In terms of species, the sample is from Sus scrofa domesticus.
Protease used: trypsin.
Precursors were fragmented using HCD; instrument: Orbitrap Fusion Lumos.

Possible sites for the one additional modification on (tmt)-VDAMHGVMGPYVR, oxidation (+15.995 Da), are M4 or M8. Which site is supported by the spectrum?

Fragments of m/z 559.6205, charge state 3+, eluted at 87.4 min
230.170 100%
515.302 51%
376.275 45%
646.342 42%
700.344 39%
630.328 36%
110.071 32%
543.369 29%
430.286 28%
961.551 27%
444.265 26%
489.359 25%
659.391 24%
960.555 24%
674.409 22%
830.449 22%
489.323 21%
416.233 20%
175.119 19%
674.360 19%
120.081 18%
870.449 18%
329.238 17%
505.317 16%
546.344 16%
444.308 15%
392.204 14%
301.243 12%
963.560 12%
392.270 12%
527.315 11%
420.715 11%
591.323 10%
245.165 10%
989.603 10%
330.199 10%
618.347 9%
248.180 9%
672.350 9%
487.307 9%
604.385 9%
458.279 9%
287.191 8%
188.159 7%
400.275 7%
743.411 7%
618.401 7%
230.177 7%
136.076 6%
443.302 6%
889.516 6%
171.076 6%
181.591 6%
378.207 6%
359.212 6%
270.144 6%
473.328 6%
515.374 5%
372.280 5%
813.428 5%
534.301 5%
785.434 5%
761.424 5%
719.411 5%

Evidence: b5^2+ at 392.204, b6^2+ at 420.715 and b4 at 646.342. Fits M8. Does not fit M4. The peptide is (tmt)-VDAMHGVM(ox)GPYVR; the site is M8.

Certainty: near certain
Assignments:
| m/z | ion |
|---|---|
| 175.12 | y1 |
| 534.30 | y4 |
| 591.32 | y5 |
| 329.24 | b1 |
| 444.27 | b2 |
| 515.30 | b3 |
| 646.34 | b4 |
| 392.20 | b5^2+ |
| 420.72 | b6^2+ |
| 674.36 | y6-CH4SO |
| 830.45 | y8-CH4SO |
| 301.24 | a1 |
| 487.31 | a3 |
| 618.35 | a4 |
| 110.07 | immonium H |
| 136.08 | immonium Y |
| 230.17 | cleaved tag |